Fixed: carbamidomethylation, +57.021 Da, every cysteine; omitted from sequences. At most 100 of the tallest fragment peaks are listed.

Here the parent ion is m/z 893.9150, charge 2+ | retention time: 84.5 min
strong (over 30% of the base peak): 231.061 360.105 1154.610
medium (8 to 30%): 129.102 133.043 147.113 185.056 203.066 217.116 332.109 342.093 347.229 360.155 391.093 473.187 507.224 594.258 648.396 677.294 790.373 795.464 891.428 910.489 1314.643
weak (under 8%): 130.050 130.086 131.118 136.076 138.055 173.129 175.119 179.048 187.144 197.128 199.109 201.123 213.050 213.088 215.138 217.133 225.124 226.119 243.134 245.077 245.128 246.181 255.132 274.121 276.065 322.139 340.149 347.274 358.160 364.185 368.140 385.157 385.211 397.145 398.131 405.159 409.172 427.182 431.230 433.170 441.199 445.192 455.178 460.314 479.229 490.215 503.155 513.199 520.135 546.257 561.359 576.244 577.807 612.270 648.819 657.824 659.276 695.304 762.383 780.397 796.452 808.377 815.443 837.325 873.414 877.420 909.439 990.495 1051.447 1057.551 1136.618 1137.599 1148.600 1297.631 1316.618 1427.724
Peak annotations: none
Peptide: not identified
Observed mass: 1785.815 Da

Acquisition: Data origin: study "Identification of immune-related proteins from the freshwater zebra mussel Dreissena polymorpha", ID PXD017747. Sample from Dreissena polymorpha. The protein sample was treated with trypsin for digestion. Instrument used: Q Exactive HF.